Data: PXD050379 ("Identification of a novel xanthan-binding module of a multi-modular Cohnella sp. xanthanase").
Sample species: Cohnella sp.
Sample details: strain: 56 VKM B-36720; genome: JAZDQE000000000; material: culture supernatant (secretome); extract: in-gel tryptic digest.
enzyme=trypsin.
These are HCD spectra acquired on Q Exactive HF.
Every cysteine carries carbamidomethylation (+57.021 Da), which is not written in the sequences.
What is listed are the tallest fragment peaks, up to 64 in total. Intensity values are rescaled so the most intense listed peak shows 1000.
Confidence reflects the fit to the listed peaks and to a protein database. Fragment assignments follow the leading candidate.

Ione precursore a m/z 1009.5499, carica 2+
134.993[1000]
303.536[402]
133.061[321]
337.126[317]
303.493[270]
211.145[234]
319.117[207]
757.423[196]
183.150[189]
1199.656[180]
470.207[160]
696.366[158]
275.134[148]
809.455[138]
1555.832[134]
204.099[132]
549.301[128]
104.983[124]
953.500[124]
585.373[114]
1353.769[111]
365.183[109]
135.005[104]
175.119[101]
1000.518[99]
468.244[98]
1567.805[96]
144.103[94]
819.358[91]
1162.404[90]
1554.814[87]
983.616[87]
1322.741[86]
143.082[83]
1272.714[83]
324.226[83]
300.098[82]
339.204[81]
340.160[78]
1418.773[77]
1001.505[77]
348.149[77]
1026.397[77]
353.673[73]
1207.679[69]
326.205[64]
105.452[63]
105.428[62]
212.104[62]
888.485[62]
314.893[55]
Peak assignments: 183.150: a2 | 211.145: b2 | 324.226: b3 | 348.149: y2-NH3 | 365.183: y2 | 549.301: y4 | 696.366: b6 | 809.455: y6 | 1322.741: b12
Candidate peptides:
  LPIQEDETALVLFALW[+31.9898]K | toss-up, 40%